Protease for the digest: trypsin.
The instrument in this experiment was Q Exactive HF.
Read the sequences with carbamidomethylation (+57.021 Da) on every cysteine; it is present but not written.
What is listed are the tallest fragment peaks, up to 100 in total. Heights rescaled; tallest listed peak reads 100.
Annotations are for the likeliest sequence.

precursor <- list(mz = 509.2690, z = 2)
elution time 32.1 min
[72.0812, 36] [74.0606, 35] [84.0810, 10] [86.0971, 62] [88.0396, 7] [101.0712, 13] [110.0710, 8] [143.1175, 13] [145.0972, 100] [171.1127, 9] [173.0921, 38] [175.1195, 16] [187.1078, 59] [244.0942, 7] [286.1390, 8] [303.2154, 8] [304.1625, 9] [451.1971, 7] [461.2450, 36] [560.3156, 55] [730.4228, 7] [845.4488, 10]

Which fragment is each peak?
175.1195 y1 +R
461.2450 y5
560.3156 y6 +V
730.4228 y8 +GL
845.4488 y9 +D
173.0921 b2 +TA
74.0606 a1
145.0972 a2
143.1175 internal-GL-28
171.1127 internal-GL
244.0942 internal-ADG
286.1390 internal-DGL
72.0812 immonium V
86.0971 immonium L/I
88.0396 immonium D

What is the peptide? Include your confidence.
TADGLVATGGR
Estimated confidence: 99%